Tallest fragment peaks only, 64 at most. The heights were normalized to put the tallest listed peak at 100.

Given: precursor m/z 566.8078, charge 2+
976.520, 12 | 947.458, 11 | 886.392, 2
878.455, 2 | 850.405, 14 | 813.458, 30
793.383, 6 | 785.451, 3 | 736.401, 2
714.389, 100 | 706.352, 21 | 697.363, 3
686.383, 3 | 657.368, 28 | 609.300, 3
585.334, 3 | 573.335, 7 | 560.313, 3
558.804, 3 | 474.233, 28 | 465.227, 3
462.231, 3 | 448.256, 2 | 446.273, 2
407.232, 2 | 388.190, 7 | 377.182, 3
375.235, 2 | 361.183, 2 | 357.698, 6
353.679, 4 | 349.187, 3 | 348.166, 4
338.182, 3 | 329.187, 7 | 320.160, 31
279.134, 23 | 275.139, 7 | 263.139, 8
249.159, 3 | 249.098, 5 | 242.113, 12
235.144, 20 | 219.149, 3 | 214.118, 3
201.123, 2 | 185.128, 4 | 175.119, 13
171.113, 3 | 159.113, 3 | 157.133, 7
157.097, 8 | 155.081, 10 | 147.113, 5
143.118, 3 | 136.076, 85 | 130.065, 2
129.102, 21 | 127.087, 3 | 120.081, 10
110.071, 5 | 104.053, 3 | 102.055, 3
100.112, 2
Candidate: GVYVGPNASLR
Probability correct: 0.99
Alternatives: n/a
Chemical formula: C50H81N15O15
Precursor error: -2.3 ppm
Matched intensity: 62%
Backbone bonds with an ion: 8 of 10
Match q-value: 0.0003
Fragment matches: y1 = 175.119, y3 = 375.235, y4 = 446.273, y5 = 560.313, y6 = 657.368, y6²⁺ = 329.187, y7 = 714.389, y7²⁺ = 357.698, y8 = 813.458, y8²⁺ = 407.232, y9 = 976.520, b2 = 157.097, b3 = 320.160, y7-NH3 = 697.363, y7-NH3²⁺ = 349.187, a2 = 129.102, internal GP-CO = 127.087, internal GP = 155.081, internal SL = 201.123, internal VY-CO = 235.144, internal VY = 263.139, imm. Y = 136.076
Further peaks fit a co-eluting peptide: LAPGSPFTGER [z=2] - b2 = 185.128, y3 = 361.183, y4 = 462.231, y5 = 609.300, y6 = 706.352, y7 = 793.383, y8 = 850.405, y9 = 947.458

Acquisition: Proteolytic enzyme: trypsin. MS2 spectra: HCD, acquired on Orbitrap Exploris 480.